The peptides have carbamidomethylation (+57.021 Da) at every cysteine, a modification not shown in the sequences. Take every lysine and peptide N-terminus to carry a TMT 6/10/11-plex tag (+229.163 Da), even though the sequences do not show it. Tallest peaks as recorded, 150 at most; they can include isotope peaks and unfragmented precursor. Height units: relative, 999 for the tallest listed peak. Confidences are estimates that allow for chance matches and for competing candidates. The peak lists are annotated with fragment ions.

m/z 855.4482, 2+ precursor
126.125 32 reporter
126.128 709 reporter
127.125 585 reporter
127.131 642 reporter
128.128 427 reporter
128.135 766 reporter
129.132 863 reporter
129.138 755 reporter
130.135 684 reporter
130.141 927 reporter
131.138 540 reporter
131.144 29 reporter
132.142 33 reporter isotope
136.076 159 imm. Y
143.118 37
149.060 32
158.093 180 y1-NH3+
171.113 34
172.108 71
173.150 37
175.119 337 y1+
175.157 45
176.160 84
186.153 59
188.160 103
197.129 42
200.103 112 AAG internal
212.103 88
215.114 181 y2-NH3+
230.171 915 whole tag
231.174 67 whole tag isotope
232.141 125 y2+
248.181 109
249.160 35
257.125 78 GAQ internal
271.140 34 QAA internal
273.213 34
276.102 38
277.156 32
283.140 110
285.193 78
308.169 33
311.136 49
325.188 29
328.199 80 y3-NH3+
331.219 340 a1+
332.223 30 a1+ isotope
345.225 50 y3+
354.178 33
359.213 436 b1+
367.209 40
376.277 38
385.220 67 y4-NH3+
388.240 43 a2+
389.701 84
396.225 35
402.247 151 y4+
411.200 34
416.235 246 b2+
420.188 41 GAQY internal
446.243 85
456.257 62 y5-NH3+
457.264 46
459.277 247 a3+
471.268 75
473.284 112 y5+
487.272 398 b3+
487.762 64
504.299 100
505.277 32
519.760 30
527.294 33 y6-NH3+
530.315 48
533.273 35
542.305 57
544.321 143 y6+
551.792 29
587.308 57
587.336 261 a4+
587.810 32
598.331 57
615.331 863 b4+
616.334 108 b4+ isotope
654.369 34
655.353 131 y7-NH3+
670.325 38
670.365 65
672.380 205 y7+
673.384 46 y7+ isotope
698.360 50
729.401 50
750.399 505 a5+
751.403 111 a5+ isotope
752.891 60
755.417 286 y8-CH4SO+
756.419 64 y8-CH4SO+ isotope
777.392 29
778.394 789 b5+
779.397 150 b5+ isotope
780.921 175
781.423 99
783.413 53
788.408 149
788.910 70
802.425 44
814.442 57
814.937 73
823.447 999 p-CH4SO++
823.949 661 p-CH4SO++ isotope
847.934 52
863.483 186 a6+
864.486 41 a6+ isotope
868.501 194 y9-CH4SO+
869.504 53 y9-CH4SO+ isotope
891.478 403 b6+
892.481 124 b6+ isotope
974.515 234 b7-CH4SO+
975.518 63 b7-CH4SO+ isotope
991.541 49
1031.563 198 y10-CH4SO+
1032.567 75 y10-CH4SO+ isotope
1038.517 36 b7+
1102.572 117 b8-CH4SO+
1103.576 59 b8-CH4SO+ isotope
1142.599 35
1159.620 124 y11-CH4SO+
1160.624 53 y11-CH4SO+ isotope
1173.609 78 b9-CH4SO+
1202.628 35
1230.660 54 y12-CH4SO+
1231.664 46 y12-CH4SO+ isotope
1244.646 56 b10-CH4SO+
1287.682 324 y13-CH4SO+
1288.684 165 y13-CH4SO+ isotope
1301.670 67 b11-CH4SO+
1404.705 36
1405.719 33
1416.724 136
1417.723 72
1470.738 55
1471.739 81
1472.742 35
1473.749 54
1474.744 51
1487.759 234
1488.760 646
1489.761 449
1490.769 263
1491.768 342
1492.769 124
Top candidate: EGAQYLM[+15.9949]QAAGLGR
Confidence in the match: near certain
Modifications: oxidation on M7; Molecular formula: C70[13C]4H121N20[15N]O23S; Monoisotopic mass: 1708.8769 Da; Precursor error: +2.9 ppm; Explained intensity: 77%; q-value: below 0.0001; Observed mass: 1708.882 Da

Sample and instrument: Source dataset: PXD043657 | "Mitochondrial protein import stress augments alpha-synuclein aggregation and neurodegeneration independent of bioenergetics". Species sampled: Mus musculus. Mouse model of Parkinson disease expressing A53T alpha-synuclein was compared with the same model carrying a mild mitochondrial protein import clogger (Ant1 mutant). Detergent-insoluble fractions of spinal cord were analysed by TMT proteomics to find co-aggregating mitochondrial proteins. The sample: material: spinal cord, Triton X-100 insoluble fraction; extract: 0.5% Triton X-100 insoluble fraction. Digest: trypsin. The instrument was Orbitrap Fusion Lumos.